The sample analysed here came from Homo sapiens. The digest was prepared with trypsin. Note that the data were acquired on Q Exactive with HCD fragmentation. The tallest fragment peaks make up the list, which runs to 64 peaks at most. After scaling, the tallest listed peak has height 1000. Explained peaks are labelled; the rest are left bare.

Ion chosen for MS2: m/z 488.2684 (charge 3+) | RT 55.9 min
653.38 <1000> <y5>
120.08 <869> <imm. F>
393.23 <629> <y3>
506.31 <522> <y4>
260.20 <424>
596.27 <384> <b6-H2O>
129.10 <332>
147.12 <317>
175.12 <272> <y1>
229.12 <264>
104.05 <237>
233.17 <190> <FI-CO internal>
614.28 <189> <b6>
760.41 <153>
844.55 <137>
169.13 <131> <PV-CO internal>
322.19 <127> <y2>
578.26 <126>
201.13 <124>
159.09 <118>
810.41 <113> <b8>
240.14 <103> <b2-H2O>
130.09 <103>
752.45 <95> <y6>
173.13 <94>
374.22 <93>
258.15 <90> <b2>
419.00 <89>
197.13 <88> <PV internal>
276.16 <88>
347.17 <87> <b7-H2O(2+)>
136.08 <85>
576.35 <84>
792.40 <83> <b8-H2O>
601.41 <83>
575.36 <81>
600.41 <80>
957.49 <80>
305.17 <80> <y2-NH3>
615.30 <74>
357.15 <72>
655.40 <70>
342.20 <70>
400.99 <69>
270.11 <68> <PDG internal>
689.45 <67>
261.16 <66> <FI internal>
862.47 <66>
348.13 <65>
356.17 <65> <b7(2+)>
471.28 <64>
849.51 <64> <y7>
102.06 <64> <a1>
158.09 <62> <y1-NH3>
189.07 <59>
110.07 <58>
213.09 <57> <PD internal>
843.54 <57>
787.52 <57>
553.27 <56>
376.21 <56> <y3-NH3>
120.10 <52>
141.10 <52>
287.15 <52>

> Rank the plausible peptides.
EKPDGSPVFIAFR (confidence 0.99)